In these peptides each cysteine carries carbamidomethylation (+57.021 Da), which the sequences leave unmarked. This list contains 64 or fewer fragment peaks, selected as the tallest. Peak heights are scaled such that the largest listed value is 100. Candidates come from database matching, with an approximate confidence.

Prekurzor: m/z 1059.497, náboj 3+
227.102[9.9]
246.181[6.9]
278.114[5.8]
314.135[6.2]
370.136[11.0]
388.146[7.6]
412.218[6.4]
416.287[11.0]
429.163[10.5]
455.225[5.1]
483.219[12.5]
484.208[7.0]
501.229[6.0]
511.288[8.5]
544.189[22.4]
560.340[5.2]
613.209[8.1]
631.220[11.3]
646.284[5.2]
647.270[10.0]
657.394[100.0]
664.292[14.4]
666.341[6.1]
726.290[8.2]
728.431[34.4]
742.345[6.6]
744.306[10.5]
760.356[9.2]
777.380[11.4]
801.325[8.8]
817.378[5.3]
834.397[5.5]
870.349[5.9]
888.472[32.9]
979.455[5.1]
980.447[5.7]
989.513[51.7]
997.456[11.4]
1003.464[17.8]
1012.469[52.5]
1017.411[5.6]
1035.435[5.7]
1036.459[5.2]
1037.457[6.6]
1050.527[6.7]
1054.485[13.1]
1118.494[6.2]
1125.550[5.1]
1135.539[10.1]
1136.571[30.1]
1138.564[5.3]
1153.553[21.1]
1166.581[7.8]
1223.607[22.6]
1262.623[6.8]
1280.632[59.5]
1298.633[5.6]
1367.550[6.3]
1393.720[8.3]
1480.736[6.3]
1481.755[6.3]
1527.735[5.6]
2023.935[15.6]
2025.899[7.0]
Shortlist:
  NADSIYLGYGVPESDDSLGSFTCAPGSGLVK (high)
Monoisotopic mass: 3175.4656 Da; Matched intensity: 85%; Bond coverage: 20 of 30; Protein: Invasion associated locus B family protein (F7D13_13390, A0ABX6ELG3); Protein positions: 63-93; Order not fixed by the main ion series: N1-S4, P12-D16, G26-S27, G28-L29, V30-K31
Fragment ions: 227.102 -> internal PE, 246.181 -> y2, 278.114 -> internal GYG, 314.135 -> internal PES, 370.136 -> b4-18, 388.146 -> b4, 412.218 -> internal PGSGL, 416.287 -> y4, 429.163 -> internal PESD, 483.219 -> b5-18, 484.208 -> b5-17, 501.229 -> b5, 511.288 -> internal PGSGLV, 544.189 -> internal PESDD, 560.340 -> y6, 631.220 -> internal PESDDS, 646.284 -> b6-18, 647.270 -> b6-17, 657.394 -> y7, 664.292 -> b6, 728.431 -> y8, 760.356 -> b7-17, 777.380 -> b7, 817.378 -> b8-17, 834.397 -> b8, 888.472 -> y9, 979.455 -> b9-18, 980.447 -> b9-17, 989.513 -> y10, 997.456 -> b9, 1003.464 -> y20-18^2, 1012.469 -> y20^2, 1036.459 -> b10-18, 1037.457 -> b10-17, 1054.485 -> b10, 1135.539 -> b11-18, 1136.571 -> y11, 1153.553 -> b11, 1223.607 -> y12, 1262.623 -> y13-18, 1280.632 -> y13, 1393.720 -> y14, 1480.736 -> y15, 2023.935 -> y20

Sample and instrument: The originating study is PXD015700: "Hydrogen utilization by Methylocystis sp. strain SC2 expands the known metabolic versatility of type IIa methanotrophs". Organism(s): Methylocystis hydrogenophila. Sample details: strain: SC2; material: cells. The sample was digested using trypsin. Acquired on Q Exactive.